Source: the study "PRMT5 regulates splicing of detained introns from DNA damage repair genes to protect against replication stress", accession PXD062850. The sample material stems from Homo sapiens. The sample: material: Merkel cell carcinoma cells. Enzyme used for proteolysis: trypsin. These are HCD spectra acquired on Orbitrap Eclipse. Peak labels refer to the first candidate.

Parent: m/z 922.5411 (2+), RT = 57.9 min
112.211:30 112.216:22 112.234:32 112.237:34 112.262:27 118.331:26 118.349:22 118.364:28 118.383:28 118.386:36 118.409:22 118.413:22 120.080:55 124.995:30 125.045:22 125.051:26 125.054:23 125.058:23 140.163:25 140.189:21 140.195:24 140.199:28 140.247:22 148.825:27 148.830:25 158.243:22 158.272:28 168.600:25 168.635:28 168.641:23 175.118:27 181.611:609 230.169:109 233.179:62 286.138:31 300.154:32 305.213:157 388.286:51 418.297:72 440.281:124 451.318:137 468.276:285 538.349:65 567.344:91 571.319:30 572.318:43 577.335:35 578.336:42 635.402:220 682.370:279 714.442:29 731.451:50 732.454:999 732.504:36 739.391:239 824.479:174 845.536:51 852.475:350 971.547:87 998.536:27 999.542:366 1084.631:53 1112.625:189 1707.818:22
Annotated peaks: 451.318: y1 +K(+304.21) | 538.349: y2 +S | 635.402: y3 +P | 732.454: y4 +P | 845.536: y5 +L | 468.276: b1 +(+304.21)-Y | 567.344: b2 +V | 682.370: b3 +D | 739.391: b4 +G | 852.475: b5 +L | 999.542: b6 +F | 1112.625: b7 +L | 714.442: y4-H2O | 440.281: a1 | 824.479: a5 | 971.547: a6 | 1084.631: a7 | 286.138: DGL internal | 120.080: F immonium | 305.213: tag ion
Best hit: (+304.21)-YVDGLFLPPSK(+304.21)
Estimated confidence: 99%
Precursor mass error: -3.5 ppm | Matched intensity: 67% | Backbone bonds with an ion: 10 of 10 | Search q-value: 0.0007